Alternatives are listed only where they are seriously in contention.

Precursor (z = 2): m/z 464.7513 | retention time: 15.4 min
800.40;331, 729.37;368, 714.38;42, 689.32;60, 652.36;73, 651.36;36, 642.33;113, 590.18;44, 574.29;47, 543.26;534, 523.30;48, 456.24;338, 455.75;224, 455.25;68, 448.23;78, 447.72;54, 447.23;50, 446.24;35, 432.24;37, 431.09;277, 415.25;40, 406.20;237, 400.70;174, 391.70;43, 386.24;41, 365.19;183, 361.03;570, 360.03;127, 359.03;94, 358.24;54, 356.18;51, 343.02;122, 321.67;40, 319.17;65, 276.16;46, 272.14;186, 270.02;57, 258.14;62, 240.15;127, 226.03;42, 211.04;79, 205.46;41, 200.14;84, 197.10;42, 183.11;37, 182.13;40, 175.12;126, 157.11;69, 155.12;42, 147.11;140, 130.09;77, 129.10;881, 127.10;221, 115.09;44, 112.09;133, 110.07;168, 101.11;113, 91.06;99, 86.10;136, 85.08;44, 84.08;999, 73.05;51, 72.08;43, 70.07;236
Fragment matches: y(1) at 175.12; y(3) at 319.17; y(4) at 406.20; y(5) at 543.26; y(5)++ at 272.14; y(6) at 642.33; y(6)++ at 321.67; y(7) at 729.37; y(7)++ at 365.19; y(8) at 800.40; y(8)++ at 400.70; b(2) at 200.14; b(4) at 386.24; b(5) at 523.30; y(1)-H2O at 157.11; y(7)-H2O++ at 356.18; y(8)-H2O++ at 391.70; b(2)-H2O at 182.13; b(2)-NH3 at 183.11; a(1) at 101.11; a(4) at 358.24; prec-H2O++ at 455.75; prec-NH3++ at 456.24; int(ASV) at 258.14; immonium V at 72.08; immonium K-NH3 at 84.08; immonium H at 110.07; immonium R-NH3 at 112.09
Rank 1: KASVHSSGR (99%)
Modifications: none
Molecular formula: C37H65N15O13
Calculated monoisotopic mass: 927.4886 Da
Precursor mass error: -0.6 ppm
Matched intensity: 54%
Bond coverage: 7 of 8
Source protein: FACT complex subunit SPT16 (SUPT16H, Q9Y5B9)
Location: 1021-1029
Organism: Homo sapiens
Observed mass: 927.488 Da
Order not fixed by the main ion series: S7-G8

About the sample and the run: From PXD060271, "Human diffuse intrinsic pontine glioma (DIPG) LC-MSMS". The sample was obtained from Homo sapiens. Sample details: material: cells; extract: anti-Flag immunoprecipitation. The protease here was trypsin. Instrument used: Q Exactive HF. Fragmentation used: HCD.